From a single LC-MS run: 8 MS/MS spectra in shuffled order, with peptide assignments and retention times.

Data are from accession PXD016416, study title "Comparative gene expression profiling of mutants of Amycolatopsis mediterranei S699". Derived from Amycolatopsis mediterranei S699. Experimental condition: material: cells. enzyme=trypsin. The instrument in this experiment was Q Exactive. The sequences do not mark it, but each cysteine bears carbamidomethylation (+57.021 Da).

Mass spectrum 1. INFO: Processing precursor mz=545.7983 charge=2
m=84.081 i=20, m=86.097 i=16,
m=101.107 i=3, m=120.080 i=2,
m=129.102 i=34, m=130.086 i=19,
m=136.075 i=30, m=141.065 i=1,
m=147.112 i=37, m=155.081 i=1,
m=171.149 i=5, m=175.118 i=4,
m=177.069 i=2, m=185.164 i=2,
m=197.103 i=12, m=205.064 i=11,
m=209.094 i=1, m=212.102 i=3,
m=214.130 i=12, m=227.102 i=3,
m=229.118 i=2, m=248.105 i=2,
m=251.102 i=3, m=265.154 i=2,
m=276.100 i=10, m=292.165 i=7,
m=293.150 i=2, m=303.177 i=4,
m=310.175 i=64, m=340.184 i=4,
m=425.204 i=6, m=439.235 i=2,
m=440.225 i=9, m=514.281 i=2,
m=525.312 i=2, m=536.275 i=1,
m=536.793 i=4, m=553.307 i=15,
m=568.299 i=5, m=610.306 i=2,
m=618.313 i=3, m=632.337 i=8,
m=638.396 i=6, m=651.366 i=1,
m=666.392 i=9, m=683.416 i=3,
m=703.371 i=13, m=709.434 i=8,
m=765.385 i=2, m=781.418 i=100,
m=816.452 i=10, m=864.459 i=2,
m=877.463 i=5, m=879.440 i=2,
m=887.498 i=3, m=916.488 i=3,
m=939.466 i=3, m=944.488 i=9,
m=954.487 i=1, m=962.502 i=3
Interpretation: GRPELIDYK
Conf.: very high, 99%
Peak labels: 147.112 = y1, 310.175 = y2, 425.204 = y3, 651.366 = y5, 877.463 = y7, 439.235 = y7++, 214.130 = b2, 440.225 = b4, 553.307 = b5, 666.392 = b6, 781.418 = b7, 944.488 = b8, 129.102 = y1-H2O, 130.086 = y1-NH3, 292.165 = y2-H2O, 293.150 = y2-NH3, 197.103 = b2-NH3, 212.102 = b4-NH3++, 536.275 = b5-NH3, 525.312 = a5, 638.396 = a6, 916.488 = a8, 536.793 = parent-H2O++, 227.102 = internal PE, 229.118 = internal ID, 340.184 = internal PEL, 568.299 = internal PELID, 84.081 = imm. K-NH3, 86.097 = imm. L/I, 101.107 = imm. K, 136.075 = imm. Y
tR = 40.7 min

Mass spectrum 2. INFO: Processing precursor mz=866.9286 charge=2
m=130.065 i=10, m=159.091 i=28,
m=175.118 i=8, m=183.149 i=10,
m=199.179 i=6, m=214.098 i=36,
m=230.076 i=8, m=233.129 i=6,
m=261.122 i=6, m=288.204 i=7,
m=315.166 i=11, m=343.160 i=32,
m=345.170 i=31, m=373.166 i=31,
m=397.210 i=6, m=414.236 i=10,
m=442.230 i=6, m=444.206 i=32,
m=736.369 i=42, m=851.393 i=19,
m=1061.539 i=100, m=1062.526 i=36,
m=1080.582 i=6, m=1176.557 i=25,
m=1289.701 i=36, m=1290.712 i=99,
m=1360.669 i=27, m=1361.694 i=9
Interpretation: WWALDPIDGTANFAR
Conf.: very high, 99%
Peak labels: 175.118 = y1, 736.369 = y7, 851.393 = y8, 1061.539 = y10, 1176.557 = y11, 1360.669 = y13, 373.166 = b2, 444.206 = b3, 345.170 = a2, 159.091 = imm. W
Likely also present: GGDLVPLTATEFELLR [z=2] - 230.076 = b3, 288.204 = y2, 343.160 = b4, 442.230 = b5, 1289.701 = y11
tR = 54.8 min

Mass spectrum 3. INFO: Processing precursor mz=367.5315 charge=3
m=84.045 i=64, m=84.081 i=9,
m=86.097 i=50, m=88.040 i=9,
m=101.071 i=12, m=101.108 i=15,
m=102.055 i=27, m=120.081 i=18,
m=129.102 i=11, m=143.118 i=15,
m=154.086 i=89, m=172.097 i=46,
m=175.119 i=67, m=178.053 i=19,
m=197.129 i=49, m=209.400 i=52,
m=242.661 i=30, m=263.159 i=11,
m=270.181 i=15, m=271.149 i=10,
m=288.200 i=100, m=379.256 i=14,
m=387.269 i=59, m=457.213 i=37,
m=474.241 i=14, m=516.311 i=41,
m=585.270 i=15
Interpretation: NRADQEVLR
Conf.: very high, 99%
Peak labels: 175.119 = y1, 288.200 = y2, 387.269 = y3, 516.311 = y4, 271.149 = b2, 457.213 = b4, 585.270 = b5, 84.045 = imm. E-H2O, 86.097 = imm. L/I, 88.040 = imm. D, 101.071 = imm. Q, 102.055 = imm. E
tR = 24.6 min

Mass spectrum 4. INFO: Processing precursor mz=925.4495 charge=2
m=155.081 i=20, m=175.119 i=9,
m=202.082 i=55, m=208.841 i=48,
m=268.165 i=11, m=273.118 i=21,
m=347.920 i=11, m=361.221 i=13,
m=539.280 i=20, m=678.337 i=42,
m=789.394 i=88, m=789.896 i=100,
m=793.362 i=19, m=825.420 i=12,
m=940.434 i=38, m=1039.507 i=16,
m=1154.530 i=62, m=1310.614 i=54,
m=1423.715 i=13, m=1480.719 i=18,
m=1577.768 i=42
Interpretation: NSAPGLGVDVFDTTDVSR
Conf.: very high, 99%
Peak labels: 175.119 = y1, 361.221 = y3, 678.337 = y6, 793.362 = y7, 940.434 = y8, 1039.507 = y9, 1154.530 = y10, 1310.614 = y12, 1423.715 = y13, 1480.719 = y14, 1577.768 = y15, 789.394 = y15++, 202.082 = b2, 273.118 = b3, 155.081 = internal PG, 268.165 = internal PGL, 539.280 = internal PGLGVD, 789.896 = y15++ isotope
tR = 47.3 min

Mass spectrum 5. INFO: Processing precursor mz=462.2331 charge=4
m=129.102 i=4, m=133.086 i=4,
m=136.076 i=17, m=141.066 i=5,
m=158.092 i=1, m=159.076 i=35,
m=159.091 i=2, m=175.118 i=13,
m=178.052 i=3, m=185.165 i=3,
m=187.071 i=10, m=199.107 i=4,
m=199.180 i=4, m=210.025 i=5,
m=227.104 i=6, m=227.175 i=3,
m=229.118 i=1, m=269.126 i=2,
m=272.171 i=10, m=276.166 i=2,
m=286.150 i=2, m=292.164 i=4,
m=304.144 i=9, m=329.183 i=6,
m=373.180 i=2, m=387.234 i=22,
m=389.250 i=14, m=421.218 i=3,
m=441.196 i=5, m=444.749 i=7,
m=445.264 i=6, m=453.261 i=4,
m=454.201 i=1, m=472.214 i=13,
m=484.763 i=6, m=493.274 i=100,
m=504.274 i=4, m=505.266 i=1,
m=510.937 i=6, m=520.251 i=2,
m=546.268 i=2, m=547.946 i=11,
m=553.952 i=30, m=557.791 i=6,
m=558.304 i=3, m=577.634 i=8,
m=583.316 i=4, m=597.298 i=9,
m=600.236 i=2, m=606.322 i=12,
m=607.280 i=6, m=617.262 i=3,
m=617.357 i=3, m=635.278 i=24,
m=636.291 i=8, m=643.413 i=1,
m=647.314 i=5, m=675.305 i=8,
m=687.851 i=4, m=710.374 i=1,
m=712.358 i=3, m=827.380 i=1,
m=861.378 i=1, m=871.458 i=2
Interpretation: DAERYPEPDRLDITR
Conf.: very high, 99%
Peak labels: 175.118 = y1, 276.166 = y2, 389.250 = y3, 504.274 = y4, 617.357 = y5, 387.234 = y6++, 444.749 = y7++, 493.274 = y8++, 329.183 = y8+++, 557.791 = y9++, 606.322 = y10++, 687.851 = y11++, 510.937 = y12+++, 553.952 = y13+++, 577.634 = y14+++, 187.071 = b2, 472.214 = b4, 635.278 = b5, 861.378 = b7, 158.092 = y1-NH3, 871.458 = y7-NH3, 484.763 = y8-NH3++, 454.201 = b4-H2O, 617.262 = b5-H2O, 159.076 = a2, 607.280 = a5, 199.107 = internal PE-CO, 227.104 = internal PE, 229.118 = internal LD, 286.150 = internal ER, 520.251 = internal AERY, 546.268 = internal ERYP, 597.298 = internal PDRLD, 136.076 = imm. Y
tR = 35.4 min

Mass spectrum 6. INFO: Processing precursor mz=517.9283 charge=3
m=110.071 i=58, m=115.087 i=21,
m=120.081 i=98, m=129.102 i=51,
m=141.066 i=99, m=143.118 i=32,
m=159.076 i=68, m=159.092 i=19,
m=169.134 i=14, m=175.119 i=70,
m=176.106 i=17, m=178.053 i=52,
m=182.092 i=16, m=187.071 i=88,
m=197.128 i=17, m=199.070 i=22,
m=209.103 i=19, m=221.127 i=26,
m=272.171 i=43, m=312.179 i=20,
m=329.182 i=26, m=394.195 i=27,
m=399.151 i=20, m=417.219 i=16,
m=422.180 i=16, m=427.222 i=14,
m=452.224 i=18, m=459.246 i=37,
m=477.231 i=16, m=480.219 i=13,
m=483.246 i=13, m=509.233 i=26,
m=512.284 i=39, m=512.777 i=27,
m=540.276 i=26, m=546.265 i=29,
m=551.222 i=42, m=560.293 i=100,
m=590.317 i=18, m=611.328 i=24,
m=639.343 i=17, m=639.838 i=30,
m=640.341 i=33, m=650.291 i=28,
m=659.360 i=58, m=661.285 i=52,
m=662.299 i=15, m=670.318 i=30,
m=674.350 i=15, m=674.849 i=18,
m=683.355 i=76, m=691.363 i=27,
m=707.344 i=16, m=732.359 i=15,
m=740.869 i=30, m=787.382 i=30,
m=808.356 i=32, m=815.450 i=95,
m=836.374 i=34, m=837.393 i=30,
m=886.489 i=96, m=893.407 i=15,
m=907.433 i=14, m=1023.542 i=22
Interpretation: ADSGPTHAGVVTFHR
Conf.: very high, 99%
Peak labels: 175.119 = y1, 312.179 = y2, 459.246 = y3, 560.293 = y4, 659.360 = y5, 815.450 = y7, 886.489 = y8, 1023.542 = y9, 512.284 = y9++, 611.328 = y11++, 639.838 = y12++, 683.355 = y13++, 740.869 = y14++, 187.071 = b2, 893.407 = b10, 674.350 = y13-H2O++, 674.849 = y13-NH3++, 732.359 = y14-NH3++, 159.076 = a2, 209.103 = internal HA, 110.071 = imm. H, 120.081 = imm. F, 640.341 = y12++ isotope
tR = 29.0 min

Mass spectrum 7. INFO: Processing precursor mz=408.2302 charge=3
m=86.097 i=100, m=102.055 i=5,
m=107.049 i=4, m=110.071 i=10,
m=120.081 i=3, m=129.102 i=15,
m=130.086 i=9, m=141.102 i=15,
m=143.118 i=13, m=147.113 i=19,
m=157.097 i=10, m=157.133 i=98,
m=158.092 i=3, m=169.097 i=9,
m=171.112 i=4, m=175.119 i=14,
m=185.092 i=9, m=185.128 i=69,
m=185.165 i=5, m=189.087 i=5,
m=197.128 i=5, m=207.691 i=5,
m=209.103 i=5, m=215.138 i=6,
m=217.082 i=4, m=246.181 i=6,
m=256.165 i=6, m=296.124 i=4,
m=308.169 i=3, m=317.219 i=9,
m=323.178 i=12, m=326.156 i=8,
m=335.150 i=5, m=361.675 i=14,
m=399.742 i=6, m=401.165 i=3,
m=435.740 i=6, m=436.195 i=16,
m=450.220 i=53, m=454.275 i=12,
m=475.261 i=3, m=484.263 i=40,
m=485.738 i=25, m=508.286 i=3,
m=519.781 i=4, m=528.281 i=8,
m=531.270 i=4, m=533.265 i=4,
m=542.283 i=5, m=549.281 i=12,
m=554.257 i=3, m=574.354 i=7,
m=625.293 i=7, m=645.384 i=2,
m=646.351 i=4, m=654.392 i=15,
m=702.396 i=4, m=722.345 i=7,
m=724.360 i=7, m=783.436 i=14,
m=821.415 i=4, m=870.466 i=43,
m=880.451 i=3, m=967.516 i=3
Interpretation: ALAPSESIHAVK
Conf.: very high, 99%
Peak labels: 147.113 = y1, 246.181 = y2, 317.219 = y3, 454.275 = y4, 654.392 = y6, 783.436 = y7, 870.466 = y8, 435.740 = y8++, 967.516 = y9, 484.263 = y9++, 323.178 = y9+++, 519.781 = y10++, 185.128 = b2, 256.165 = b3, 129.102 = y1-H2O, 130.086 = y1-NH3, 475.261 = y9-H2O++, 157.133 = a2, 141.102 = internal AP-CO, 143.118 = internal AV-CO, 157.097 = internal PS-CO, 169.097 = internal AP, 171.112 = internal AV, 185.092 = internal PS, 189.087 = internal SE-CO, 209.103 = internal HA, 217.082 = internal SE, 308.169 = internal HAV, 401.165 = internal PSES, 86.097 = imm. L/I, 102.055 = imm. E, 110.071 = imm. H
tR = 29.8 min

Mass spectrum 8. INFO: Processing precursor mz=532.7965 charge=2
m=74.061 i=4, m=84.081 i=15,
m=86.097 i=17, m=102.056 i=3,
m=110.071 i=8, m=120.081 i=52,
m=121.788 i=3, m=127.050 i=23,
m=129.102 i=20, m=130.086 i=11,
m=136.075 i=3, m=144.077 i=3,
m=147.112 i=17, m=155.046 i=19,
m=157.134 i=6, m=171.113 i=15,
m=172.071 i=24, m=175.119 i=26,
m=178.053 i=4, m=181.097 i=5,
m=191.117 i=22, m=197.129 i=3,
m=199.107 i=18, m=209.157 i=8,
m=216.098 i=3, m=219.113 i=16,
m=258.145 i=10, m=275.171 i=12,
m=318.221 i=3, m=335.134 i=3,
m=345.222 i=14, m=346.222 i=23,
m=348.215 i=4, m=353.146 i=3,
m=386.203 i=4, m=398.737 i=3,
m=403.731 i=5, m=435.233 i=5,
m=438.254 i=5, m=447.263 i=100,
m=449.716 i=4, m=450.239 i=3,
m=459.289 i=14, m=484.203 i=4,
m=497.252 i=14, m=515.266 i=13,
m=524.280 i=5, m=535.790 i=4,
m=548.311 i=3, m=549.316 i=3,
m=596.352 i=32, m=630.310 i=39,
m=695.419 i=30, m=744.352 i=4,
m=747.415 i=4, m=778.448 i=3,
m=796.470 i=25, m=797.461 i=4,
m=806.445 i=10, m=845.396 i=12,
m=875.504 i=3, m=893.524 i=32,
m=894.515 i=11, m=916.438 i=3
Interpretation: GNPTVHIAGAK
Conf.: very high, 99%
Peak labels: 147.112 = y1, 275.171 = y3, 459.289 = y5, 596.352 = y6, 695.419 = y7, 348.215 = y7++, 796.470 = y8, 398.737 = y8++, 893.524 = y9, 447.263 = y9++, 172.071 = b2, 129.102 = y1-H2O, 130.086 = y1-NH3, 258.145 = y3-NH3, 778.448 = y8-H2O, 875.504 = y9-H2O, 438.254 = y9-H2O++, 155.046 = b2-NH3, 353.146 = b4-NH3, 144.077 = a2, 524.280 = parent-NH3++, 171.113 = internal PT-CO, 181.097 = internal PT-H2O, 199.107 = internal PT, 435.233 = internal PTVH, 74.061 = imm. T, 84.081 = imm. K-NH3, 86.097 = imm. L/I, 110.071 = imm. H
tR = 25.2 min